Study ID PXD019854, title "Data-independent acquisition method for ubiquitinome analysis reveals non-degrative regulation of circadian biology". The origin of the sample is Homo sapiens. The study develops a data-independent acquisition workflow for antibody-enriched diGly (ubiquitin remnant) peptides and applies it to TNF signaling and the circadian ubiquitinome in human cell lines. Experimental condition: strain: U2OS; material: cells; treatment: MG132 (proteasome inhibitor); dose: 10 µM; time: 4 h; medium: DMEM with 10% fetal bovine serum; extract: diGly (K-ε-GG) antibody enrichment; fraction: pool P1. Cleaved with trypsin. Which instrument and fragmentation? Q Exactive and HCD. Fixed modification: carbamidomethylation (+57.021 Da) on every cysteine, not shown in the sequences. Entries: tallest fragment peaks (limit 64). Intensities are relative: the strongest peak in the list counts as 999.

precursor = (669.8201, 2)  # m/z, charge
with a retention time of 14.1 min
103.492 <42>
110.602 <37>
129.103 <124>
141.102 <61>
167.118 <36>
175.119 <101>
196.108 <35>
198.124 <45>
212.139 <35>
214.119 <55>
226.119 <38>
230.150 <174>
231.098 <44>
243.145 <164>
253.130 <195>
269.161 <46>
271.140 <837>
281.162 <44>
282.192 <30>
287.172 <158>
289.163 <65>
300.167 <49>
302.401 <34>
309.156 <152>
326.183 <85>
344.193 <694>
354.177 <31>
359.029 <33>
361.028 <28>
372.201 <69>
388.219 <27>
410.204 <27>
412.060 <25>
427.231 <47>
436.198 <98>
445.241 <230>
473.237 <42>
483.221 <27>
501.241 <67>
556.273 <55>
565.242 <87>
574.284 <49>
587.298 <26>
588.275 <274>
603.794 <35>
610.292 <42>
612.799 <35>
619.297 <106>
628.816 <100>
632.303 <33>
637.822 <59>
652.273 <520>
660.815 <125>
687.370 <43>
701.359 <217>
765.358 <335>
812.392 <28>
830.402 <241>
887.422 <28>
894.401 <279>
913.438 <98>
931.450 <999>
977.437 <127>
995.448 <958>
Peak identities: y1 = 175.119; y2 = 289.163; y3 = 436.198; y4 = 565.242; y5 = 652.273; y6 = 765.358; y7 = 894.401; y8 = 995.448; y9(2+) = 619.297; b2 = 344.193; b3 = 445.241; b4 = 574.284; b5 = 687.370; y3-CH4SO = 372.201; y4-CH4SO = 501.241; y5-CH4SO = 588.275; y6-CH4SO = 701.359; y7-CH4SO = 830.402; y8-CH4SO = 931.450; y8-H2O = 977.437; y9-CH4SO(2+) = 587.298; y9-H2O(2+) = 610.292; b2-H2O = 326.183; b3-H2O = 427.231; b4-H2O = 556.273; precursor-CH4SO(2+) = 637.822; precursor-H2O(2+) = 660.815; TE internal = 231.098; K[GG]TE internal = 473.237
Sequences that fit:
1) TK[GG]TEISEM[Oxidation]NR [99%]
Molecular formula: C52H91N17O22S
Monoisotopic mass: 1337.6245 Da
Precursor mass error: +0.8 ppm
Explained intensity: 67%
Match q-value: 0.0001
Measured neutral mass: 1337.626 Da
Order not fixed by the main ion series: none